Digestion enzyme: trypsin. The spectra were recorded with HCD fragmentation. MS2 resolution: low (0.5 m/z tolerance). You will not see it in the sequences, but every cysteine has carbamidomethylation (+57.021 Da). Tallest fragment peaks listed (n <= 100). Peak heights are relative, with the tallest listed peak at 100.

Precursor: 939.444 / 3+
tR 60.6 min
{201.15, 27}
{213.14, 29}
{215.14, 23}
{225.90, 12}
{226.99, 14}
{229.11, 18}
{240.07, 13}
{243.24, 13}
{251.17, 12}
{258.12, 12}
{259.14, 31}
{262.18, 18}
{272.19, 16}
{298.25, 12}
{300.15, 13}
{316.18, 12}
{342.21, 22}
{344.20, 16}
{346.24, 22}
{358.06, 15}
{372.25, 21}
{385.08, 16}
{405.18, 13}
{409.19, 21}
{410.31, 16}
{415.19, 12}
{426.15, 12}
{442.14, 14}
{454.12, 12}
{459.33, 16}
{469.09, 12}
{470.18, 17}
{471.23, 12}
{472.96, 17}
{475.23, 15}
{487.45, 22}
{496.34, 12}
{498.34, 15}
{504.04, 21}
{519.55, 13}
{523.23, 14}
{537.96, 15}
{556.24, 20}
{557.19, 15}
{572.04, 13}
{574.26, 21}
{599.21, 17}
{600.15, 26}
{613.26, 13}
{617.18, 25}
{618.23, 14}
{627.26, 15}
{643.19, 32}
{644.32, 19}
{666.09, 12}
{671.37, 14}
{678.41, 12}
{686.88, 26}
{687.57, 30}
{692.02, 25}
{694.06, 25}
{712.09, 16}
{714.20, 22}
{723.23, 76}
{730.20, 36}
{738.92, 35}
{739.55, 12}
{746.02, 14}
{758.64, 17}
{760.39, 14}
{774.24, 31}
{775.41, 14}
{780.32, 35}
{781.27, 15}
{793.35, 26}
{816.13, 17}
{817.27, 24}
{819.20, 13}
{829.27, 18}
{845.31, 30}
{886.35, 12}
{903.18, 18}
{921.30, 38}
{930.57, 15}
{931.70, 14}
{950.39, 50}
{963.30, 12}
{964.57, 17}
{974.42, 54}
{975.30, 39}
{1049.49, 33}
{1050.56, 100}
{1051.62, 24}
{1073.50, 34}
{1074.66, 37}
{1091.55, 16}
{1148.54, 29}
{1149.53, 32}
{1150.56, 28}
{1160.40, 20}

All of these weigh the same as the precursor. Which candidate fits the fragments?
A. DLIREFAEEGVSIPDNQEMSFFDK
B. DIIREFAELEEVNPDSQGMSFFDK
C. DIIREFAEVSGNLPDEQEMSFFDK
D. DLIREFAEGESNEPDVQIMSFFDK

Select C (DIIREFAEVSGNLPDEQEMSFFDK).

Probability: 99%
What each peak is: 229.11 [b2+], 262.18 [y2+], 409.19 [y3+], 556.24 [y4+], 627.26 [b5+], 643.19 [y5+], 723.23 [b13++], 774.24 [y6+], 775.41 [y6+ M+1], 829.27 [y14++ or b15++], 845.31 [b7+], 974.42 [b8+], 975.30 [b8+ M+1], 1073.50 [b9+]